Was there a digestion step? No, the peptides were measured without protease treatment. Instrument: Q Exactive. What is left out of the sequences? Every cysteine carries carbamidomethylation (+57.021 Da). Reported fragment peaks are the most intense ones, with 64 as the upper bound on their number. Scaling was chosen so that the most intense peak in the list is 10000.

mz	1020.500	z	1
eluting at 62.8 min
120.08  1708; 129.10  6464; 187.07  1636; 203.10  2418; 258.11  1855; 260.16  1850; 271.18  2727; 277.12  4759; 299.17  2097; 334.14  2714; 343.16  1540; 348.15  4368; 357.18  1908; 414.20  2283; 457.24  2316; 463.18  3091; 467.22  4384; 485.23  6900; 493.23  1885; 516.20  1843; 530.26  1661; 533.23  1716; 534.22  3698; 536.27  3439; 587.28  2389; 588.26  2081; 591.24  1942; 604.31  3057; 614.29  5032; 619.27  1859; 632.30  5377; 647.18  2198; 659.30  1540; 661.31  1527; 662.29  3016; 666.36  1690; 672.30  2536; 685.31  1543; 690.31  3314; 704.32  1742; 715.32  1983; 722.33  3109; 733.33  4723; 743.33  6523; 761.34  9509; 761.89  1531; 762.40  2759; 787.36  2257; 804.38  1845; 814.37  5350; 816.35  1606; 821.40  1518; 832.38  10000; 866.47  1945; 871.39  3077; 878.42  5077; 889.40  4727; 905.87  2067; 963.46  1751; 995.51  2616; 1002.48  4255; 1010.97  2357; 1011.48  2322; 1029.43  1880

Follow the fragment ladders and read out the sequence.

Precursor neutral mass is 1019.493 Da (m/z 1020.500, charge state 1+).

Stepping through the y ions from the C-terminus, beginning from water plus a proton (19.018):
y(n) 260.16: +241.14 = a mass that would fit L/I + Q
y(n) 536.27: +276.11 = a mass that would fit E + F
y(n) 722.33: +186.06 = a mass that would fit W, or A + D, or E + G
y(n) 821.40: +99.07 = V
y(n) 878.42: +57.02 = G
Final y -> MH+: 142.08 = maybe A + A

From the N-terminus, the b series, with one proton (1.007) as its origin:
b(n) 299.17: +298.16 = a gap (residues unknown)
b(n) 485.23: +186.06 = a mass that would fit W, or A + D, or E + G
b(n) 632.30: +147.07 = F
b(n) 761.34: +129.04 = E
b(n) 832.38: +71.04 = A
b(n) 889.40: +57.02 = G
Subtract the last b ion from the whole peptide (MH+, less water): 113.09 = L/I

From these steps alone: [gap 142.08]GV[gap 186.06]FEAGL. Each L may be isoleucine.

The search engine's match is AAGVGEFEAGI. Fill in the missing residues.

The gap of 142.08 is AA, calculated 142.074.
The gap of 186.06 is GE, calculated 186.064.
Whole peptide: calculated 1019.492 Da, measured 1019.493.

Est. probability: 99%
Fragment annotation:
260.16,y(3)
536.27,y(5)
722.33,y(7)
821.40,y(8)
878.42,y(9)
299.17,b(4)
485.23,b(6)
632.30,b(7)
761.34,b(8)
832.38,b(9)
889.40,b(10)
704.32,y(7)-18
467.22,b(6)-18
614.29,b(7)-18
743.33,b(8)-18
814.37,b(9)-18
871.39,b(10)-18
271.18,a(4)
457.24,a(6)
604.31,a(7)
804.38,a(9)
1002.48,prec-18
187.07,int. GE
258.11,int. EAG
277.12,int. EF
334.14,int. GEF
343.16,int. GVGE
348.15,int. FEA
463.18,int. GEFE
120.08,immonium F